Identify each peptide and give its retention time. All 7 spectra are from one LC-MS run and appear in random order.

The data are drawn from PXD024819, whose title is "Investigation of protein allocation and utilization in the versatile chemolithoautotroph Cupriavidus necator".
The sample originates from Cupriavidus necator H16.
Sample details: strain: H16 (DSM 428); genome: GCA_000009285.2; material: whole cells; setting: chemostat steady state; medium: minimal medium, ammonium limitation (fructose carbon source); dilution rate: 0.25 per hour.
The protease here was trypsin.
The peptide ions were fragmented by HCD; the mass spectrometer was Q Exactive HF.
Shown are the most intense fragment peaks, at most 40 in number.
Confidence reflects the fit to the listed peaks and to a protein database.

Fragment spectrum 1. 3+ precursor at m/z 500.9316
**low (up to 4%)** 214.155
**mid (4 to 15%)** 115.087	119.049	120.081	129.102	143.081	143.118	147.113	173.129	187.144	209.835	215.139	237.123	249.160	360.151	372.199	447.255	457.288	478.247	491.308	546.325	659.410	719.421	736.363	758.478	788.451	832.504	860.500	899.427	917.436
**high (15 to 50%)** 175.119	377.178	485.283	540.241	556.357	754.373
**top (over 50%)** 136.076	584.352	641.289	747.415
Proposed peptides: {"RNTLVYLTYSDR": 0.99}
Marked peaks: 136.076 is immonium Y, 641.289 is y5, 584.352 is b5, 747.415 is b6, 540.241 is y4, 485.283 is b4, 175.119 is y1, 377.178 is y3, 754.373 is y6, 556.357 is a5, 372.199 is b3, 719.421 is a6, 917.436 is y7, 187.144 is internal TL-CO, 860.500 is b7, 215.139 is internal TL, 736.363 is y6-H2O, 899.427 is y7-H2O, 832.504 is a7, 360.151 is y3-NH3, 457.288 is a4
RT (min): 34.8

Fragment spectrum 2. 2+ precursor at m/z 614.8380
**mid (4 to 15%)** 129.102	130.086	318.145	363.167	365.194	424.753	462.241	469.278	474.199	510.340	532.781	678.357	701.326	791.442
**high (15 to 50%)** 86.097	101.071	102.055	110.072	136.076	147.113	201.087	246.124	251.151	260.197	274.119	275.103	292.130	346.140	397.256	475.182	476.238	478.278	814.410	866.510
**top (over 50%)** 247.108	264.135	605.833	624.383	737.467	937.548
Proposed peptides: {"QYAEINLHLK": 0.99}
Marked peaks: 605.833 is precursor-H2O++, 937.548 is y8, 264.135 is a2, 624.383 is y5, 737.467 is y6, 110.072 is immonium H, 201.087 is internal AE, 397.256 is y3, 866.510 is y7, 346.140 is b3-NH3, 476.238 is b8-H2O++, 260.197 is y2, 814.410 is b7-H2O, 147.113 is y1, 86.097 is immonium L/I, 274.119 is b2-H2O, 475.182 is b4-NH3, 136.076 is immonium Y, 251.151 is internal LH, 292.130 is b2, 102.055 is immonium E, 101.071 is a1, 275.103 is b2-NH3, 478.278 is internal INLH, 510.340 is y4, 424.753 is y7-H2O++, 701.326 is b6-H2O, 363.167 is b3, 129.102 is y1-H2O, 469.278 is y8++, 532.781 is b9-H2O++, 130.086 is y1-NH3, 474.199 is b4-H2O, 365.194 is internal NLH
RT (min): 33.8

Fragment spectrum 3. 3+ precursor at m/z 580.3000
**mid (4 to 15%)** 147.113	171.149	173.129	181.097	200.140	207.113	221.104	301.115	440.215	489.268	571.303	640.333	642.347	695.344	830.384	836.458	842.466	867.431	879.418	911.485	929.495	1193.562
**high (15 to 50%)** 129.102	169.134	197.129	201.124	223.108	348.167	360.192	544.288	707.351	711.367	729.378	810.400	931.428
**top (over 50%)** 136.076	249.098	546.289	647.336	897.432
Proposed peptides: {"AKEELASLSYTGDQVK": 0.99}
Marked peaks: 136.076 is immonium Y, 647.336 is y6, 546.289 is y5, 897.432 is y8, 129.102 is y1-H2O, 810.400 is y7, 729.378 is b7, 711.367 is b7-H2O, 201.124 is internal SL, 147.113 is y1, 221.104 is b4-NH3++, 173.129 is internal SL-CO, 642.347 is b6, 440.215 is b4-H2O, 879.418 is y8-H2O, 911.485 is b9-H2O, 929.495 is b9, 842.466 is b8, 301.115 is internal GDQ, 200.140 is b2, 571.303 is b5, 489.268 is y4
RT (min): 30.8

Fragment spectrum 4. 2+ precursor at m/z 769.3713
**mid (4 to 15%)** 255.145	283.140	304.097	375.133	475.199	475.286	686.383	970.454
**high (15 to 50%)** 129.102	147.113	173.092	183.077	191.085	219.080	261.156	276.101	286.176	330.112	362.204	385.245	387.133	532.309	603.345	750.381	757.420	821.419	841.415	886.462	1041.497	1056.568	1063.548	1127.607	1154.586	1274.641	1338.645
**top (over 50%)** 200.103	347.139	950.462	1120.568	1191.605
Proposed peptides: {"AQM[Oxidation]AGLEAM[Oxidation]AGLTNK": 0.99}
Marked peaks: 200.103 is b2, 1120.568 is y11, 950.462 is y9, 347.139 is b3, 1191.605 is y12, 821.419 is y8, 362.204 is y3, 219.080 is internal M[Oxidation]A, 183.077 is b2-NH3, 1056.568 is y11-CH4SO, 603.345 is y6, 1127.607 is y12-CH4SO, 886.462 is y9-CH4SO, 1274.641 is y13-CH4SO, 532.309 is y5, 750.381 is y7, 261.156 is y2, 147.113 is y1, 757.420 is y8-CH4SO, 1063.548 is y10, 276.101 is internal QM[Oxidation], 129.102 is y1-H2O, 1338.645 is y13, 191.085 is internal M[Oxidation]A-CO, 330.112 is b3-NH3, 475.286 is y4, 475.199 is b5, 283.140 is b3-CH4SO, 686.383 is y7-CH4SO
Likely also present: TALVIAEHDNQSIK, charge 2, m/z 769.91; its peaks: 173.092 is b2, 286.176 is b3, 385.245 is b4, 841.415 is y7, 970.454 is y8, 1041.497 is y9, 1154.586 is y10
RT (min): 28.1

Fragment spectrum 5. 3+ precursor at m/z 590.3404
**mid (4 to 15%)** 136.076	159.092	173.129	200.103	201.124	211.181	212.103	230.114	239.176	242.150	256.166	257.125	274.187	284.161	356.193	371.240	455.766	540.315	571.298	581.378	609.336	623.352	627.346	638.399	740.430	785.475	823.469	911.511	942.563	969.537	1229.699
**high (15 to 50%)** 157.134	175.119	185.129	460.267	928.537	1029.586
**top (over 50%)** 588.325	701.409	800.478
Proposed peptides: {"ALAQGVSLTQVLQWVR": 0.99}
Marked peaks: 701.409 is y5, 588.325 is y4, 800.478 is y6, 157.134 is a2, 460.267 is y3, 185.129 is b2, 175.119 is y1, 928.537 is y7, 1029.586 is y8, 540.315 is b6, 274.187 is y2, 230.114 is internal TQ, 200.103 is internal AQ, 969.537 is b10, 242.150 is internal LQ, 571.298 is y4-NH3, 627.346 is b7, 256.166 is b3, 823.469 is b9-H2O, 1229.699 is y10, 159.092 is immonium W, 257.125 is internal AQG, 740.430 is b8, 609.336 is b7-H2O, 356.193 is internal AQGV, 201.124 is internal SL, 911.511 is y7-NH3, 173.129 is internal SL-CO, 212.103 is internal TQ-H2O
RT (min): 65.9

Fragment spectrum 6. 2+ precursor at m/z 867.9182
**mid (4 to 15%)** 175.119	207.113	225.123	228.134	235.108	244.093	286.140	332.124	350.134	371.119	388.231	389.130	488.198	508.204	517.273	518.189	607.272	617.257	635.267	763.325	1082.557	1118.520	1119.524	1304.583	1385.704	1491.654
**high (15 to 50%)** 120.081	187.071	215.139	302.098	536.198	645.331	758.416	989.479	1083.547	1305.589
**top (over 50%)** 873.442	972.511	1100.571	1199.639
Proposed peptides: {"FSDGEVQVDIQENVR": 0.99}
Marked peaks: 1100.571 is y9, 873.442 is y7, 972.511 is y8, 1199.639 is y10, 758.416 is y6, 187.071 is internal GE, 120.081 is immonium F, 645.331 is y5, 536.198 is b5, 302.098 is internal DGE, 1083.547 is y9-NH3, 518.189 is b5-H2O, 517.273 is y4, 389.130 is internal SDGE, 1385.704 is y12, 635.267 is b6, 388.231 is y3, 244.093 is internal EN, 175.119 is y1, 228.134 is internal VQ, 207.113 is a2, 235.108 is b2, 617.257 is b6-H2O, 508.204 is a5, 1082.557 is y9-H2O, 286.140 is internal GEV, 332.124 is b3-H2O, 607.272 is a6, 763.325 is b7, 350.134 is b3
RT (min): 39.9

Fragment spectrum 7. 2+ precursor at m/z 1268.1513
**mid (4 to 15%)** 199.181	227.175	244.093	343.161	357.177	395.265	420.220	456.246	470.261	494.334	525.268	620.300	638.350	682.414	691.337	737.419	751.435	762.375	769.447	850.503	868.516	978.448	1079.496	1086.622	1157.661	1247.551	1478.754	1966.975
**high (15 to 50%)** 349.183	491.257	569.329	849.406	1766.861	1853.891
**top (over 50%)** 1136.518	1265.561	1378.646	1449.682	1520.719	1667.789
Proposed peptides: {"ILVDQLSVFAALEGTESAAEAASSR": 0.99}
Marked peaks: 1667.789 is y17, 1136.518 is y12, 1449.682 is y15, 1520.719 is y16, 1265.561 is y13, 1378.646 is y14, 1853.891 is y19, 1766.861 is y18, 849.406 is y9, 569.329 is b5, 491.257 is y5, 349.183 is y3, 850.503 is b8-H2O, 978.448 is y10, 227.175 is b2, 1079.496 is y11, 751.435 is b7-H2O, 691.337 is y7, 420.220 is y4, 682.414 is b6, 1966.975 is y20, 456.246 is internal LVDQ, 620.300 is y6, 357.177 is internal DQL, 769.447 is b7, 343.161 is internal VDQ, 762.375 is y8, 868.516 is b8, 244.093 is internal DQ, 1157.661 is b11, 1086.622 is b10, 199.181 is a2, 1247.551 is y13-H2O
RT (min): 69.7